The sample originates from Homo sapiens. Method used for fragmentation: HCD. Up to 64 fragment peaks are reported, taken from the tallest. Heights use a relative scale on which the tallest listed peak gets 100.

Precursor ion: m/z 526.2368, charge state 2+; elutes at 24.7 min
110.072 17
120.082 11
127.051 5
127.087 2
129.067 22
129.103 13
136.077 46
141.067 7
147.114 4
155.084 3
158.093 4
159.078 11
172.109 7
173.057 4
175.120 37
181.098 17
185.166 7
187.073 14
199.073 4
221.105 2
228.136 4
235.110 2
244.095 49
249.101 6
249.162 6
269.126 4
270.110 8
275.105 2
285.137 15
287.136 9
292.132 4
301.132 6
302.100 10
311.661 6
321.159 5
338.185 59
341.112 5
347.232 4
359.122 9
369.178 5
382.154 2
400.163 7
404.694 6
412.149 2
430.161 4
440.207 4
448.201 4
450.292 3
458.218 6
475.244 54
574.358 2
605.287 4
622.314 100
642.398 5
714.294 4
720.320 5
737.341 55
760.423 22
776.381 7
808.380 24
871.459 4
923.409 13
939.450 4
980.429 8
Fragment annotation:
175.120,y1 +R
338.185,y2 +Y
475.244,y3 +H
622.314,y4 +F
311.661,y4 2+
737.341,y5 +D
369.178,y5 2+
808.380,y6 +A
404.694,y6 2+
923.409,y7 +D
980.429,y8 +G
129.067,b2 +AG
244.095,b3 +D
430.161,b5 +AD
714.294,b7 +FH
158.093,y1-NH3
321.159,y2-NH3
458.218,y3-NH3
605.287,y4-NH3
720.320,y5-NH3
412.149,b5-H2O
159.078,internal-DA-CO
173.057,internal-GD
187.073,internal-DA
285.137,internal-FH
301.132,internal-HY
302.100,internal-DAD
359.122,internal-GDAD
400.163,internal-DFH
448.201,internal-FHY
110.072,immonium H
120.082,immonium F
136.077,immonium Y
Likeliest peptide: AGDADFHYR
Conf.: 0.99
Modified residues: none
Elemental formula: C46H62N14O15
Monoisotopic mass: 1050.4519 Da
Precursor error: +6.8 ppm
Protein: Chloride channel CLIC-like protein 1 (CLCC1, Q96S66)
Observed mass: 1050.459 Da